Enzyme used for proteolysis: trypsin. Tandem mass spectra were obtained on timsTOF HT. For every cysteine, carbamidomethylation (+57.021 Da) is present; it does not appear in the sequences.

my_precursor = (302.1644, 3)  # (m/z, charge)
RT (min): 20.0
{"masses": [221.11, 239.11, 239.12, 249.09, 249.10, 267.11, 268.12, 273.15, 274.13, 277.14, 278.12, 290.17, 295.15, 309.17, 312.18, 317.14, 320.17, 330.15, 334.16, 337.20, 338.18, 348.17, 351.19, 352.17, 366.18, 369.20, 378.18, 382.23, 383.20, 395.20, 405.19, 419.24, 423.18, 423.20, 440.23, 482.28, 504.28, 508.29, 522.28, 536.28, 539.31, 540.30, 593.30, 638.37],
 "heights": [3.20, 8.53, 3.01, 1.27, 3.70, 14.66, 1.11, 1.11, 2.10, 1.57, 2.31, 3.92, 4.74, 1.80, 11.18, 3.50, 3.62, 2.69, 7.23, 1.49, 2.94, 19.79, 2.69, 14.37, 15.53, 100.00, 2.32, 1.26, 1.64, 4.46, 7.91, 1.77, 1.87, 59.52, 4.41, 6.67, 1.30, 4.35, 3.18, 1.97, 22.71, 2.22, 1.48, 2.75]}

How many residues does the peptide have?
Residue count: 8.

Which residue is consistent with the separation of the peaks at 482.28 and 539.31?
Observed difference: 57.03. Matching residue: glycine (G). Residue mass: 57.02.

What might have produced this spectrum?
1) HEVGIGHR - high

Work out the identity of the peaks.
a2 at 239.11, b2-18 at 249.10, b2 at 267.11, y2-17 at 295.15, y2 at 312.18, a3 at 338.18, b3-18 at 348.17, y3-18 at 351.19, y3-17 at 352.17, b3 at 366.18, y3 at 369.20, a4 at 395.20, b4-18 at 405.19, b4 at 423.20, y4 at 482.28, a5 at 508.29, y5-17 at 522.28, b5 at 536.28, y5 at 539.31, b6 at 593.30, y6 at 638.37

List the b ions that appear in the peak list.
b2, b3, b4, b5 and b6.